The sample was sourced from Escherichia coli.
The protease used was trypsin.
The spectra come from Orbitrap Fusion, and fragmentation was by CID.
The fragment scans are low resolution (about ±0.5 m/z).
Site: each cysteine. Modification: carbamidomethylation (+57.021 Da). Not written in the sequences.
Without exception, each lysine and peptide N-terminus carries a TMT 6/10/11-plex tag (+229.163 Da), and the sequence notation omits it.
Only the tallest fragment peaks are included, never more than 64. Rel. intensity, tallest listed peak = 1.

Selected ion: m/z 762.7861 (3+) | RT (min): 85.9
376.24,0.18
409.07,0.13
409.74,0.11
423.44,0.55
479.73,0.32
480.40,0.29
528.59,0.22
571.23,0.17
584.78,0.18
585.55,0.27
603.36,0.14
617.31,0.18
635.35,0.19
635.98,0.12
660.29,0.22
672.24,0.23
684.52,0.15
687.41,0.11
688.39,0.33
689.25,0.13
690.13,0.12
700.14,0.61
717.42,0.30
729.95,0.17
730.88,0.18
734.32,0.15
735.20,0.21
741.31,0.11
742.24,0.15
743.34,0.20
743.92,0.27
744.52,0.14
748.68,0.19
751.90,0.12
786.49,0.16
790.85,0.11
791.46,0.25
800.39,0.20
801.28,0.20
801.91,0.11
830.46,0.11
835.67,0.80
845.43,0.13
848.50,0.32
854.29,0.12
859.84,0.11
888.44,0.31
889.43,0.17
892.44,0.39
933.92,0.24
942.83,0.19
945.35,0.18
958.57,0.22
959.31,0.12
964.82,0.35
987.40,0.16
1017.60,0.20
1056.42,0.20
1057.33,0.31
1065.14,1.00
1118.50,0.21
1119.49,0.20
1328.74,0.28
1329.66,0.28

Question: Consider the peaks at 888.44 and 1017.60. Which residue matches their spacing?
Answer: The gap amounts to 129.16; the matching residue is glutamate (E) at residue mass 129.04.

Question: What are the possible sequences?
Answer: EKELPLTESLALTIDR
Match confidence: near certain

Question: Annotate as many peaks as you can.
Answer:
mz,ion
835.67,b11^2+
700.14,b8^2+
423.44,b3^2+
892.44,b12^2+
964.82,y15^2+
688.39,y6
479.73,b4^2+
888.44,y8
1329.66,y12 isotope
1328.74,y12
743.92,b9^2+
958.57,b4
528.59,b5^2+
1118.50,y10
1017.60,y9
942.83,b13^2+
635.35,b7^2+
617.31,y5
889.43,y8 isotope
845.43,b3
689.25,y6 isotope

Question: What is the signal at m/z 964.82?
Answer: At m/z 964.82 the ion is y15^2+, which denotes the last 15 residues (KELPLTESLALTIDR), charge 2+.